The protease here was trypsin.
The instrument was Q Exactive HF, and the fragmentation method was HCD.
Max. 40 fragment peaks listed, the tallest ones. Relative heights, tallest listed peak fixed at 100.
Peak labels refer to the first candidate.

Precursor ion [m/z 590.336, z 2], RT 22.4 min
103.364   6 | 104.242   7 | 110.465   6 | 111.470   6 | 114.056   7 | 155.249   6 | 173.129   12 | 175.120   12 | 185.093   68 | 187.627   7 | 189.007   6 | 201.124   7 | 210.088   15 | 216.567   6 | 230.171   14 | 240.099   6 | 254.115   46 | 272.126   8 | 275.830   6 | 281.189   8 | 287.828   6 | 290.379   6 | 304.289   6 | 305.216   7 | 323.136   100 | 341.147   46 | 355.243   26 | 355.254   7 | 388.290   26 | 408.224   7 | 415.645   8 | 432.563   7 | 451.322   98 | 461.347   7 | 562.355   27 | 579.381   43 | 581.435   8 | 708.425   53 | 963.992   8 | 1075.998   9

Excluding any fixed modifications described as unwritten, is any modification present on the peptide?
Yes, the peptide has acetylation on the N-terminus and a TMTpro tag on K8.

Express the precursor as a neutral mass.
Neutral mass: 1178.657 Da; formula: (m/z − 1.00728) × 2.

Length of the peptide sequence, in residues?
Its length is 8 residues.

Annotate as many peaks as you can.
mz,ion
451.322,y1 +K[+304.2071]
579.381,y2 +Q
708.425,y3 +E
114.056,b1 +[+42.0106]-A
185.093,b2 +A
272.126,b3 +S
562.355,y2-NH3
254.115,b3-H2O
341.147,b4-H2O
173.129,internal SL-CO
201.124,internal SL
305.216,intact tag

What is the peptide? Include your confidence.
[+42.0106]-AASSLEQK[+304.2071]
Estimated confidence: very strong, 99%

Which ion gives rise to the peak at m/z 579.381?
You are looking at y2 at m/z 579.381, which corresponds to the last 2 residues (QK), charge 1+.

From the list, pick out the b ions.
b1, b2 and b3.